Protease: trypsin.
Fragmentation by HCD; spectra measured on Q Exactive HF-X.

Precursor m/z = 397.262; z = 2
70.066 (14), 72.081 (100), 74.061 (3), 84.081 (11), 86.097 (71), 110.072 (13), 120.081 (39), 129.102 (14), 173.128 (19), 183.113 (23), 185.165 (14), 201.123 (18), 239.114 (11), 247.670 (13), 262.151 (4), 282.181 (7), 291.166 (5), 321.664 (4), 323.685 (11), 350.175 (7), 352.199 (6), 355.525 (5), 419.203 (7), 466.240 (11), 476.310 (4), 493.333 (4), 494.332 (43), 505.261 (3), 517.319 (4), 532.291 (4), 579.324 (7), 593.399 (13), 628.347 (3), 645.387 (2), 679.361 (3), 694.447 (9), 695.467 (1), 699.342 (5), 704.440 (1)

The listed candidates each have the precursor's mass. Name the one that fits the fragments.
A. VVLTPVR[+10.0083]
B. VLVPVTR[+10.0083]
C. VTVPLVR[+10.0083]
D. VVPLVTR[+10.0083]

Answer: C (VTVPLVR[+10.0083]).

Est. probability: 0.90
Assignments:
* 494.332 = y4
* 247.670 = y4++
* 593.399 = y5
* 694.447 = y6
* 201.123 = b2
* 183.113 = b2-H2O
* 282.181 = b3-H2O
* 173.128 = a2
* 70.066 = imm(P)
* 72.081 = imm(V)
* 74.061 = imm(T)
* 86.097 = imm(L/I)